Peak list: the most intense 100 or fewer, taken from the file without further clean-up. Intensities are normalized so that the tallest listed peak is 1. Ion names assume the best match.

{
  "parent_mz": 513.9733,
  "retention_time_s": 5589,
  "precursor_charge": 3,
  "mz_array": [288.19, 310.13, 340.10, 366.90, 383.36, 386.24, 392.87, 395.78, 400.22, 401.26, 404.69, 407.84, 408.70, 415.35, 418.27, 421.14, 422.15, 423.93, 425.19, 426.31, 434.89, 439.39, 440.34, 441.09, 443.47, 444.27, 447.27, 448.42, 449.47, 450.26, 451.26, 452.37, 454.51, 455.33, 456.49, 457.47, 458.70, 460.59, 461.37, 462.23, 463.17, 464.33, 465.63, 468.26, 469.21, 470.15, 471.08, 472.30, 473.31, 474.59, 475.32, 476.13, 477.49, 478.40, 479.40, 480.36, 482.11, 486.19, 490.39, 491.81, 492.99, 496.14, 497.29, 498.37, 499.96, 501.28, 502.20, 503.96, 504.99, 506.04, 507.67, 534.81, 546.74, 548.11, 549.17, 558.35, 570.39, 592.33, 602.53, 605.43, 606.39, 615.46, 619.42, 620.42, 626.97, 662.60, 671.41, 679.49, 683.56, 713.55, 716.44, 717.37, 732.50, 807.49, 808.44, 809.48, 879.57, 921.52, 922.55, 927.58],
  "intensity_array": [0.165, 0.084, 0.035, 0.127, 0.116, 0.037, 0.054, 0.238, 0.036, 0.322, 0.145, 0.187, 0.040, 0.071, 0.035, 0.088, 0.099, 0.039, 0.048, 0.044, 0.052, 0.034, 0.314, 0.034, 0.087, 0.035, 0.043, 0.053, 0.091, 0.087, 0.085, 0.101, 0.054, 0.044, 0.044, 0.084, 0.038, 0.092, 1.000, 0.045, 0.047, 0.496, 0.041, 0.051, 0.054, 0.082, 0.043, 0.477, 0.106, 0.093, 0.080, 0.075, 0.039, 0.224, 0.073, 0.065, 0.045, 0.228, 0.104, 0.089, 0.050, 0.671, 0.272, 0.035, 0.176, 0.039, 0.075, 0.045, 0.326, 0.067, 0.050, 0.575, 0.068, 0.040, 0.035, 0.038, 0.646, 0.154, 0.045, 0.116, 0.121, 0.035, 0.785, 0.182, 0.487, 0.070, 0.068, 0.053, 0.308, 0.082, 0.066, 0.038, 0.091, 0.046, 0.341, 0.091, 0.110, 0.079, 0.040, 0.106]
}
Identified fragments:
461.37: b6^2+
619.42: y5
570.39: b8^2+
534.81: b7^2+
626.97: b9^2+
472.30: y4
808.44: b5
401.26: y3
683.56: b10^2+
395.78: b5-H2O^2+
620.42: y5 isotope
288.19: y2
592.33: b3
404.69: b5^2+
366.90: y6^2+
473.31: y4 isotope
452.37: b6-H2O^2+
732.50: y6
809.48: b5 isotope
310.13: y5^2+
921.52: b6
922.55: b6 isotope
Leading candidate: (tmtpro)-TSVSELFAILR
Conf.: 0.99
Other possibilities: n/a
Monoisotopic mass: 1538.8993 Da; Mass error: -0.8 ppm; Matched intensity: 48%; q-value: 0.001; Source protein: CAP-Gly domain-containing linker protein 4 (CLIP4, Q8N3C7); Stretches of unproven order: T1-V3, S4-E5

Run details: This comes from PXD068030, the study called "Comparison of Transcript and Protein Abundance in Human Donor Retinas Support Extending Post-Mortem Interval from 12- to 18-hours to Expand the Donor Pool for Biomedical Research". The sample comes from Homo sapiens. enzyme=trypsin. Measured on Orbitrap Eclipse (CID). Fragments were measured at unit resolution, so match them within 0.5 m/z.